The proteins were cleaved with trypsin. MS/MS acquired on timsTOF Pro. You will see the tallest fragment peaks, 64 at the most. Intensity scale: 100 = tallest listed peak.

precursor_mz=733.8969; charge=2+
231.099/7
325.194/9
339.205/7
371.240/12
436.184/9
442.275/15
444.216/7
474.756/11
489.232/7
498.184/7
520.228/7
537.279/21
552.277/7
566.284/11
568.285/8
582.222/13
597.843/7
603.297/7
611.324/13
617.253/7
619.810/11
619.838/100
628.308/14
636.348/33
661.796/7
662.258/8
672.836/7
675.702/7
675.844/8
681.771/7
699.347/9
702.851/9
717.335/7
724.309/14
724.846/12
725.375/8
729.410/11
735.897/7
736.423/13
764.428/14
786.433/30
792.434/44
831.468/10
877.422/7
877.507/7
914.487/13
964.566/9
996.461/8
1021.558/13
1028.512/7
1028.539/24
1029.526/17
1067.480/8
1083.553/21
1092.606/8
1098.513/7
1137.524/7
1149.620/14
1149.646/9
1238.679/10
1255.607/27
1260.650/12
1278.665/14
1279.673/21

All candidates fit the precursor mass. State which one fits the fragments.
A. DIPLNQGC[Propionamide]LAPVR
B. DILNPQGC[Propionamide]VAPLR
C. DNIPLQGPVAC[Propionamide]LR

(A)

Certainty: 99%
Assigned peaks: y3 = 371.240 | y4 = 442.275 | y6 = 729.410 | y7 = 786.433 | y8 = 914.487 | y9 = 1028.539 | y11 = 1238.679 | y11^2 = 619.838 | y11-NH3^2 = 611.324 | p-NH3^2 = 725.375